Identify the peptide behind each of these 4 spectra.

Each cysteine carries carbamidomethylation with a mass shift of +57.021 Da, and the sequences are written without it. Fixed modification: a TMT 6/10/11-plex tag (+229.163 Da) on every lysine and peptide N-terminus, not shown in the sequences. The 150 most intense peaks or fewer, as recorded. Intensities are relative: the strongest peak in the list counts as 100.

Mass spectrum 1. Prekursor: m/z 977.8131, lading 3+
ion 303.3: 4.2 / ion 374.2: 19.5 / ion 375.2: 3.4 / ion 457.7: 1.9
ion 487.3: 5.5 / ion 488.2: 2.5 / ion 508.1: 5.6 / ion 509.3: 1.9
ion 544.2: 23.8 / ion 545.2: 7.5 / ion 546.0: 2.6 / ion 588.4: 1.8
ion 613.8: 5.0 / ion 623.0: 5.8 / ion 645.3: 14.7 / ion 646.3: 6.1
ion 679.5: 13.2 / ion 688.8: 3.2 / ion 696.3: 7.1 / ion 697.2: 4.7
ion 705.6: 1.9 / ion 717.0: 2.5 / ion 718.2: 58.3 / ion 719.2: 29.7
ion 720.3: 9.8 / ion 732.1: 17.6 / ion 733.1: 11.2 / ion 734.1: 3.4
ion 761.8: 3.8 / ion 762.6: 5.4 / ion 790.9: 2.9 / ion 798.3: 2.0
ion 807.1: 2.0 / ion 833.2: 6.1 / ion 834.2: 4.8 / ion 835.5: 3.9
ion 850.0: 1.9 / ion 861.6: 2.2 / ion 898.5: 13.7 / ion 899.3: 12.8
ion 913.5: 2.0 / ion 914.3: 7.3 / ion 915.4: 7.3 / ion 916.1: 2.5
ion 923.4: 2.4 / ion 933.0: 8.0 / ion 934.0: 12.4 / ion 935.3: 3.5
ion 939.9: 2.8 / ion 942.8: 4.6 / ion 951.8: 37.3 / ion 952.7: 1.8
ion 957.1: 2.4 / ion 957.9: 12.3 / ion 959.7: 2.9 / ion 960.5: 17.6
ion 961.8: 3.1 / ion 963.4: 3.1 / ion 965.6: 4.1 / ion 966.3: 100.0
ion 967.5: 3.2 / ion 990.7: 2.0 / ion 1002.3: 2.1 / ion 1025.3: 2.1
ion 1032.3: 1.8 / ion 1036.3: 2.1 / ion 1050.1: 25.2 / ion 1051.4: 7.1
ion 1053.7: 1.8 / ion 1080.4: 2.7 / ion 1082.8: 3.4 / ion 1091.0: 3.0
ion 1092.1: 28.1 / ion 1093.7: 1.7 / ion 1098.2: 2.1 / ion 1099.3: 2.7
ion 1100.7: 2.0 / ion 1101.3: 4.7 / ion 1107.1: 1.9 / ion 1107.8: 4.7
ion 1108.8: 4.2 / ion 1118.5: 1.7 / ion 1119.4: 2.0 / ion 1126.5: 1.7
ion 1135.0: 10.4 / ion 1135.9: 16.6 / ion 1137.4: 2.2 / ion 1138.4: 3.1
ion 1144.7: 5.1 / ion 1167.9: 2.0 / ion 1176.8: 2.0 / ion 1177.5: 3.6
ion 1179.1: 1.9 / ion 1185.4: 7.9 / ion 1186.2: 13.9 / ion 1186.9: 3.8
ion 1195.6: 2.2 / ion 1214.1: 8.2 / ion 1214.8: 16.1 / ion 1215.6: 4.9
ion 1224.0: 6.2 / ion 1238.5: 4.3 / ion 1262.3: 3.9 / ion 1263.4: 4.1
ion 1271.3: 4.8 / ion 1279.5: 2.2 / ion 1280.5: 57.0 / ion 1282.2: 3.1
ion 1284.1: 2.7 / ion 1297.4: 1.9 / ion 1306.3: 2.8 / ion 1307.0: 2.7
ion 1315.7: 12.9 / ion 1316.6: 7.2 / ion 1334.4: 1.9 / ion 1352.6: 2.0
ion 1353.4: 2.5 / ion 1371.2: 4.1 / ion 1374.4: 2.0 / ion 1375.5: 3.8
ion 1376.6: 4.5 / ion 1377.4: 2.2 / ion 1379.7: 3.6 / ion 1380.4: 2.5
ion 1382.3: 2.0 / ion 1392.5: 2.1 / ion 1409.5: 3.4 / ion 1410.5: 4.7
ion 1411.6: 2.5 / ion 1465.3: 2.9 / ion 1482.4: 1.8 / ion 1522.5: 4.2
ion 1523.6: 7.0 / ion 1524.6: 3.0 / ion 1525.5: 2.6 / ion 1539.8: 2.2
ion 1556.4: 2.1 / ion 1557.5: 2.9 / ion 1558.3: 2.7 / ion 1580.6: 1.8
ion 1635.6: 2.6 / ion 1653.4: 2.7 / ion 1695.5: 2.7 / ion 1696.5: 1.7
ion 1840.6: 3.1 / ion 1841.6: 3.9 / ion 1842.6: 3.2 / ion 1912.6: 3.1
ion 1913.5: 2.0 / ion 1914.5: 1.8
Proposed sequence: YDPIPVCTSLFGDTSDTTSTGLAQR (99%)
Chemical formula: C123[13C]4H200N31[15N]O45S
Precursor error: +0.1 ppm
Organism: Mus musculus
Peak identities: y3 = 374.2; y3 13C = 375.2; y4 = 487.3; y4 13C = 488.2; b2 = 508.1; b2 13C = 509.3; y5 = 544.2; y5 13C = 545.2; y6 = 645.3; y6 13C = 646.3; b4 = 718.2; b4 13C = 719.2; y7 = 732.1; y16^2 = 835.5; b14^2 = 898.5; b6 = 914.3; b15-H2O^2 = 933.0; b17^2 or y20-H2O^2 = 1050.1; b19-H2O^2 = 1135.0; b21-H2O^2 = 1214.1; y13 = 1352.6; b10 = 1375.5; y14 = 1409.5

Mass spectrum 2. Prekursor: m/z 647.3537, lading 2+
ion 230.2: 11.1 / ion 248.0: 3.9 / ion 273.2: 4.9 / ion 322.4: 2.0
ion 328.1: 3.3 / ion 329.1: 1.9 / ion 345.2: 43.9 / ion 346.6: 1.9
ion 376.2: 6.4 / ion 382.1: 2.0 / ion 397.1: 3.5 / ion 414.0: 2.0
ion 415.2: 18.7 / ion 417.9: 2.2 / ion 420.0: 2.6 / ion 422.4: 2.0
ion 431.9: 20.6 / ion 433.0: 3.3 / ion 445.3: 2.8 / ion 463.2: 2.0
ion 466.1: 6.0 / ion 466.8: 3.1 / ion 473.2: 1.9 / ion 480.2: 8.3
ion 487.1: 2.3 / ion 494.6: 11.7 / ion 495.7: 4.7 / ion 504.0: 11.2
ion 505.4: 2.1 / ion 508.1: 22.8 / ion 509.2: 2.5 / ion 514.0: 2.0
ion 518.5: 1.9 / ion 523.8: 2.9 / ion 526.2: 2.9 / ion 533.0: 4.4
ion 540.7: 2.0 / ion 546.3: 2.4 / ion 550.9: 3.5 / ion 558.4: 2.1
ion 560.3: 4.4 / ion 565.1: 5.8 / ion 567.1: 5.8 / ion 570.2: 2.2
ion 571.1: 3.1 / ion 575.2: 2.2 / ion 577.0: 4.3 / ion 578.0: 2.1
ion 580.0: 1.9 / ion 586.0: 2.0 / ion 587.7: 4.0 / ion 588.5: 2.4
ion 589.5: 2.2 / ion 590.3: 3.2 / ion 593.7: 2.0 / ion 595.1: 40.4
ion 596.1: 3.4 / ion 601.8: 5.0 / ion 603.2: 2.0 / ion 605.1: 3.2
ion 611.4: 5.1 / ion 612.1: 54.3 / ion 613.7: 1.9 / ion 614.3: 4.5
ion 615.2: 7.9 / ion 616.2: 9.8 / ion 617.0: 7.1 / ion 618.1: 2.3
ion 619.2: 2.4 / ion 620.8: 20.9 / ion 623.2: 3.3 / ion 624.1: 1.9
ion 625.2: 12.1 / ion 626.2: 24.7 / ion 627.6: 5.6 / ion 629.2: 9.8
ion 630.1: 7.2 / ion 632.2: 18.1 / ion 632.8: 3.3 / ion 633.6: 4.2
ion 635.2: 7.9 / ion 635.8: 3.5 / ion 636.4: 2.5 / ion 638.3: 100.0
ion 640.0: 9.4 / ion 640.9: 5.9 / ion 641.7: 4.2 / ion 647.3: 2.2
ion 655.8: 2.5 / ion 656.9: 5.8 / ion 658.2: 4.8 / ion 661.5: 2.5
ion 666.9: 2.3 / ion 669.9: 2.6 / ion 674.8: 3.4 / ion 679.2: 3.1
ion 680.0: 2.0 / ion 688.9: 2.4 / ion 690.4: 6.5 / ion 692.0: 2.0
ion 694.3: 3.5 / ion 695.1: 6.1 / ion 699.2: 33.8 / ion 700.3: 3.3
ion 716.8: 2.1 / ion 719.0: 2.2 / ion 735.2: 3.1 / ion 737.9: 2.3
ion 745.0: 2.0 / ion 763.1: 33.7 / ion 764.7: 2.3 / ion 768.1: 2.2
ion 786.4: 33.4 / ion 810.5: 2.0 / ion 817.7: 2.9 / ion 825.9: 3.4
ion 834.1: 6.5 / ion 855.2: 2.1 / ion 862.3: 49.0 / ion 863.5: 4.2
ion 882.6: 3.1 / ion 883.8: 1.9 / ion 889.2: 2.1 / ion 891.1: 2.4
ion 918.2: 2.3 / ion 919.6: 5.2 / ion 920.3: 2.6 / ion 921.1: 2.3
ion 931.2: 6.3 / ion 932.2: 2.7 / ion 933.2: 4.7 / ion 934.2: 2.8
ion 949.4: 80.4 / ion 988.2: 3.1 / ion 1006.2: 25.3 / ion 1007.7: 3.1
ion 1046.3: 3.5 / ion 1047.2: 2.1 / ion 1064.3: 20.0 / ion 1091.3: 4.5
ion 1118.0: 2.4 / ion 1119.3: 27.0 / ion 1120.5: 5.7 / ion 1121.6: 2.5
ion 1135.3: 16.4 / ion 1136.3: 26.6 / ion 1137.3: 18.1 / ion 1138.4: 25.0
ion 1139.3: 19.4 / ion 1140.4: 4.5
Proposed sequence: DYSPAVSGLR (99%)
Chemical formula: C54[13C]4H93N14[15N]O18
Precursor error: +0.1 ppm
Organism: Mus musculus
Peak identities: y3 or b1 = 345.2; y4-NH3 = 415.2; y4 = 431.9; y4 13C = 433.0; a2 = 480.2; b2 = 508.1; b2 13C = 509.2; a3 = 567.1; b3 = 595.1; b3 13C = 596.1; precursor-H2O^2 = 638.3; y7 = 699.2; y7 13C = 700.3; b5 = 763.1; y8 = 786.4; b6 = 862.3; b6 13C = 863.5; y9 = 949.4; b8 = 1006.2; b9 = 1119.3; b9 13C = 1120.5

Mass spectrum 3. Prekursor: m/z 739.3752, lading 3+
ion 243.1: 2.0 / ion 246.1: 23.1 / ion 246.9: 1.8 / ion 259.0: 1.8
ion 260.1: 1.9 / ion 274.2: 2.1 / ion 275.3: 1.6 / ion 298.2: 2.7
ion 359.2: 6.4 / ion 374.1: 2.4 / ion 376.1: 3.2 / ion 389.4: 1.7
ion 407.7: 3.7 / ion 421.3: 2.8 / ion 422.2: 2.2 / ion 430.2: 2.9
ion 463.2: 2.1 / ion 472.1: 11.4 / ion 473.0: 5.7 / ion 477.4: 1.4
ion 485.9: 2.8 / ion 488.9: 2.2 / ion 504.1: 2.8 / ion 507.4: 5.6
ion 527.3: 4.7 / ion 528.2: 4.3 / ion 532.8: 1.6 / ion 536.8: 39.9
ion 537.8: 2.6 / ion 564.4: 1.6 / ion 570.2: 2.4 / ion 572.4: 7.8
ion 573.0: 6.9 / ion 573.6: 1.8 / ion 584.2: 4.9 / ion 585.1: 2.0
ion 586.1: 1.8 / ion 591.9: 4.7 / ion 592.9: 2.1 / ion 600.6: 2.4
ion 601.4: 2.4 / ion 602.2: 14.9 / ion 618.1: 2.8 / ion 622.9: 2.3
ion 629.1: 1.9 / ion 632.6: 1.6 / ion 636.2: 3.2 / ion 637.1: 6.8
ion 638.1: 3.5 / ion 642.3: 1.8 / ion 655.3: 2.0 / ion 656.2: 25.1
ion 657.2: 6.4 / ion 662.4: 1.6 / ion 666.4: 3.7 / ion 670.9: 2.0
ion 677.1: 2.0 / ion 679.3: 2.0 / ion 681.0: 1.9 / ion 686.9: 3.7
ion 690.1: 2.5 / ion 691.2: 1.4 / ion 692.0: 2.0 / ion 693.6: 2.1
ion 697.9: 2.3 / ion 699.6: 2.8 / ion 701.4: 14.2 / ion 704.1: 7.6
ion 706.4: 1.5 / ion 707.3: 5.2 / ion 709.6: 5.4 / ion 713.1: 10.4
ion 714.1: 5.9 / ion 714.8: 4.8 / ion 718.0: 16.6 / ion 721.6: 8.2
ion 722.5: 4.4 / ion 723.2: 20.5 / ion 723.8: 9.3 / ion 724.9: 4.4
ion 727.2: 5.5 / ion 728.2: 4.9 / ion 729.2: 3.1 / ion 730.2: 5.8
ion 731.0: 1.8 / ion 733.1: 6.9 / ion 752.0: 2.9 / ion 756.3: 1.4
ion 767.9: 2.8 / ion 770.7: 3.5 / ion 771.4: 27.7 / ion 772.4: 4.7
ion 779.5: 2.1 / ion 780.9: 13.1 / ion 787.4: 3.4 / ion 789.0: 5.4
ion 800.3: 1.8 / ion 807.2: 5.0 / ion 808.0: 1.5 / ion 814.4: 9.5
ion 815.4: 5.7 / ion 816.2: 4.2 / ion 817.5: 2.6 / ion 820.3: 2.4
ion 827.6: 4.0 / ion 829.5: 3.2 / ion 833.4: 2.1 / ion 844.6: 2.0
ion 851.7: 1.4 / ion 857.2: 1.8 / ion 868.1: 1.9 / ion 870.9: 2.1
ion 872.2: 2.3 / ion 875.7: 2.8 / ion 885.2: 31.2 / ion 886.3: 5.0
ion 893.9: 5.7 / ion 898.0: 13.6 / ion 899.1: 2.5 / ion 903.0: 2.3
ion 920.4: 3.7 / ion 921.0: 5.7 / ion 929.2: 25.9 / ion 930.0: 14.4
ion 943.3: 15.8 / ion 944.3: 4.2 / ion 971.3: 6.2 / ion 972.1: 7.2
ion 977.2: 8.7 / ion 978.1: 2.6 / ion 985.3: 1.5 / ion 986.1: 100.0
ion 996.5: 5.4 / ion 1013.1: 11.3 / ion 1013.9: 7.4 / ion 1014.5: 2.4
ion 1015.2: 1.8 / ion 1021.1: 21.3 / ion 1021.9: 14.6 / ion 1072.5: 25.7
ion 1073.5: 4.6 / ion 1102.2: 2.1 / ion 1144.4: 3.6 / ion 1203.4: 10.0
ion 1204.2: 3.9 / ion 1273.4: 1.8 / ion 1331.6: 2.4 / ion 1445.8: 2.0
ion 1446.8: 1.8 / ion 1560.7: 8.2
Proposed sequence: TLQELEEMQNDPEAIAR (99%)
Chemical formula: C90[13C]4H155N24[15N]O34S
Precursor error: +2.0 ppm
Organism: Mus musculus
Peak identities: y2 = 246.1; y3 = 359.2; y4 = 430.2; b6^2 = 472.1; b7^2 = 536.8; b3 = 572.4; b8^2 = 602.2; y6 = 656.2; y6 13C = 657.2; b4 = 701.4; b10^2 = 723.2; y7 = 771.4; y7 13C = 772.4; b11^2 = 780.9; b5 = 814.4; b5 13C = 815.4; y8 = 885.2; y8 13C = 886.3; b14^2 = 929.2; b6 or y16^2 = 943.3; b15^2 = 986.1; b7 = 1072.5; b7 13C = 1073.5; y10 = 1144.4; b8 = 1203.4; b8 13C = 1204.2; b9 = 1331.6; b11 = 1560.7

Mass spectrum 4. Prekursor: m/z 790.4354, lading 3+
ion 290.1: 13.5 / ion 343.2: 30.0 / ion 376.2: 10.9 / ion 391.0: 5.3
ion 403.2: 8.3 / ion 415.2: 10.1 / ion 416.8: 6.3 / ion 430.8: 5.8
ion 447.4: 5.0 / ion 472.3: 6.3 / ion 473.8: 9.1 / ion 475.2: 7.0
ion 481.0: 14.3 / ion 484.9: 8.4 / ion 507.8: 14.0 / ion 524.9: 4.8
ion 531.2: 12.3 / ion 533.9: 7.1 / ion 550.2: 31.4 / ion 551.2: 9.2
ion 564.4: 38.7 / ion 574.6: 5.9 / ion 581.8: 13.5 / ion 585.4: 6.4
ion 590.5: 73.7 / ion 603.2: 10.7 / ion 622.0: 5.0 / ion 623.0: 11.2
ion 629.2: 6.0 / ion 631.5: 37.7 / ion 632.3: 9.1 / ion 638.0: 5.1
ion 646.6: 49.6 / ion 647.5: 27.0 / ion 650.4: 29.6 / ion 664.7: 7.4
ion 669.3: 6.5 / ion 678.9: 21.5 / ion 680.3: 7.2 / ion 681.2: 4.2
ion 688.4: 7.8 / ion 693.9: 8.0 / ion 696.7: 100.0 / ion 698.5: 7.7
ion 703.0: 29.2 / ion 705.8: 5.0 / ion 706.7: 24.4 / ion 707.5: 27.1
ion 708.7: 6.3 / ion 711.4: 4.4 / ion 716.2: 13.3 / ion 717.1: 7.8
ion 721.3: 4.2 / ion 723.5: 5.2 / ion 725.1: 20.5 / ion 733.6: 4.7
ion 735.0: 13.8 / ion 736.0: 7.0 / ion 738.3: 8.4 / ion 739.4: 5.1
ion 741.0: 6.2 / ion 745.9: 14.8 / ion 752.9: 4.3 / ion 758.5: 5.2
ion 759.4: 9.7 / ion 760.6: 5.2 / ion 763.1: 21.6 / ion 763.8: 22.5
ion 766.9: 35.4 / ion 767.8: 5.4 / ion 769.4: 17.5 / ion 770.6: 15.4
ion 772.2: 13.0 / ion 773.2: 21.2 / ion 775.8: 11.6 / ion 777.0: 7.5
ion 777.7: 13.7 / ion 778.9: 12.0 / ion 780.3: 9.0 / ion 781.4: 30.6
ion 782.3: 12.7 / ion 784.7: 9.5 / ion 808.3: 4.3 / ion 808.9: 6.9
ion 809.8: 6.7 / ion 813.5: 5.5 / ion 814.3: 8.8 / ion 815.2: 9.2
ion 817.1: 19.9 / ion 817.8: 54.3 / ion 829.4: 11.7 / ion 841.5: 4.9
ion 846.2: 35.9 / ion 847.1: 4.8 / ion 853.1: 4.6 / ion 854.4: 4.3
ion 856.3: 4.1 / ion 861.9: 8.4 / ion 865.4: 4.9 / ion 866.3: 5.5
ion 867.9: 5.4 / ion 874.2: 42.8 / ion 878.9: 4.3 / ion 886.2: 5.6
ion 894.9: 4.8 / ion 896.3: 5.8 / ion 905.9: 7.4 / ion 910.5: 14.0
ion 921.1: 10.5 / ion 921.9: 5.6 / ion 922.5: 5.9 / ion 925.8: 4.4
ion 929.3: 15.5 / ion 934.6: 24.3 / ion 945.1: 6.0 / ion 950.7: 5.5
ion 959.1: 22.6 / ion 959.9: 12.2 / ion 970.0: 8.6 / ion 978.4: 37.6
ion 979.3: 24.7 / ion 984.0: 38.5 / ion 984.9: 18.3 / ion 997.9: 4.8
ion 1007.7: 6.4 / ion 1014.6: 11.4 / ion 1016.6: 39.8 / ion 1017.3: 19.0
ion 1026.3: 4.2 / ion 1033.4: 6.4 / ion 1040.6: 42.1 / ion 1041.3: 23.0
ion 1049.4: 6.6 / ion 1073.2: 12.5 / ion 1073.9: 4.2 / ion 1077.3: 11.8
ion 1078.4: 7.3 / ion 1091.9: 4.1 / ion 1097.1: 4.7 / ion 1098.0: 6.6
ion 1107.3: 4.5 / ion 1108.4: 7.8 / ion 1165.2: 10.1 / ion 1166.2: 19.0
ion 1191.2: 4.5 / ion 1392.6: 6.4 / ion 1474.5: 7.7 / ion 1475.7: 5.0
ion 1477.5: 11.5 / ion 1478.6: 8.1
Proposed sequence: IPPGAEASNILVGELEFLDR (90%)
Chemical formula: C104[13C]4H174N25[15N]O33
Precursor error: +0.1 ppm
Organism: Mus musculus
Peak identities: y2 = 290.1; b1 = 343.2; y3 = 403.2; y4 = 550.2; y4 13C = 551.2; b10^2 = 590.5; b11^2 = 646.6; b12^2 = 696.7; b13^2 = 725.1; y13^2 = 752.9; precursor-H2O^3 = 784.7; b15^2 = 846.2; y15^2 = 853.1; b7 = 865.4; b16^2 = 910.5; b8-H2O = 934.6; y8 = 978.4; y8 13C = 979.3; b17^2 = 984.0; b18^2 = 1040.6; y9 = 1077.3; y9 13C = 1078.4

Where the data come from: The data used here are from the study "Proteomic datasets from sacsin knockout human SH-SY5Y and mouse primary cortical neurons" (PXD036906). The analysed material came from Mus musculus. The protease here was trypsin. Fragmentation technique: CID. Fragment m/z values are accurate only to about 0.5.